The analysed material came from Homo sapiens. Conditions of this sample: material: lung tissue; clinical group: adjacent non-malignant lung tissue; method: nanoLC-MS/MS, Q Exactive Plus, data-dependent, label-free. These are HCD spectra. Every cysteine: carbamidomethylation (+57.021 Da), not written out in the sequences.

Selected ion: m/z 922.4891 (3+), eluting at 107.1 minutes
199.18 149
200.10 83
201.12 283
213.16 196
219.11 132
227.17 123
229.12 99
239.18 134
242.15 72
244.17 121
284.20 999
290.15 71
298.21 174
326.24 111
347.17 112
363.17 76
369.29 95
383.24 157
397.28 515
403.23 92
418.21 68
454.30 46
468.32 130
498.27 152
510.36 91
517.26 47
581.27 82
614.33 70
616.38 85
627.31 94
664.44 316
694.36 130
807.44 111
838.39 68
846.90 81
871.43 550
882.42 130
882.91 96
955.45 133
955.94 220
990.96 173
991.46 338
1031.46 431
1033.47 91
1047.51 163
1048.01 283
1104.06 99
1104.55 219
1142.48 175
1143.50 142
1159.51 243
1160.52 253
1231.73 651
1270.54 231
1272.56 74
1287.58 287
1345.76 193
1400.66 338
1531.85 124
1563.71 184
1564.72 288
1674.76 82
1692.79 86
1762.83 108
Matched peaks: y3 +HVK at 383.24, y4 +D at 498.27, y5 +E at 627.31, y7 +PF at 871.43, y8 +C at 1031.46, y9 +Q at 1159.51, y10 +Q at 1287.58, y11 +L at 1400.66, y12 +Y at 1563.71, y14 +AQ at 1762.83, y15^2 +F at 955.45, y16^2 +A at 990.96, y17^2 +I at 1047.51, y18^2 +L at 1104.06, y9-17 at 1142.48, y10-17 at 1270.54, y13-17 at 1674.76, int. ALV at 284.20, int. AFA at 290.15, int. LIA at 298.21, int. LVL at 326.24, int. FAQ at 347.17, int. AQY at 363.17, int. ALVL at 397.28, int. IAFA at 403.23, y15^2 13C at 955.94, y16^2 13C at 991.46, y17^2 13C at 1048.01, y9 13C at 1160.52, y12 13C at 1564.72
Proposed peptide: FKALVLIAFAQYLQQCPFEDHVK
ID confidence: confident
Mods: only the fixed ones
Mass error: +1.6 ppm
Explained intensity: 61%
Neutral mass: 2764.445 Da
Residues whose order the peaks leave open: F1-V5, A10-Q11, P17-F18, H21-K23